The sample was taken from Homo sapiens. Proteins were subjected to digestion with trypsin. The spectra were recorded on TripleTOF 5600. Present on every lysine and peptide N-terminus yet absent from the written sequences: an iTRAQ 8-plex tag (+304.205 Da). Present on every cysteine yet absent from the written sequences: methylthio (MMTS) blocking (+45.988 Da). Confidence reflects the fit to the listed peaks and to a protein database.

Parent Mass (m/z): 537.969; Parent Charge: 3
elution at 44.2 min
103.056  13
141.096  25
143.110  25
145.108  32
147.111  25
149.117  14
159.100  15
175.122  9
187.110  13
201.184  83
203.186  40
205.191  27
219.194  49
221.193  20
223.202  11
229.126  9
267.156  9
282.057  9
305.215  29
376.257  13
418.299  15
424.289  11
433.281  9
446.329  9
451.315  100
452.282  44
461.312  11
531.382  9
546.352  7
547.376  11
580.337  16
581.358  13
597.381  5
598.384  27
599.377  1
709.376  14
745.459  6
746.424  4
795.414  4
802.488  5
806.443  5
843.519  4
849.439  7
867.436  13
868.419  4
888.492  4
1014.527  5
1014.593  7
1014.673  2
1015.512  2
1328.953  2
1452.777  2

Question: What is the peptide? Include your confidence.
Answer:
#1 FQETGFFK: 99%

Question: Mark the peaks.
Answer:
y1 451.315
y2 598.384
y3 745.459
y4 802.488
b1 452.282
b2 580.337
b3 709.376
b5 867.436
b6 1014.527
y2-NH3 581.358
b5-H2O 849.439
a1 424.289

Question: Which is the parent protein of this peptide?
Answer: STAM-binding protein (STAMBP, O95630), residues 371 to 378.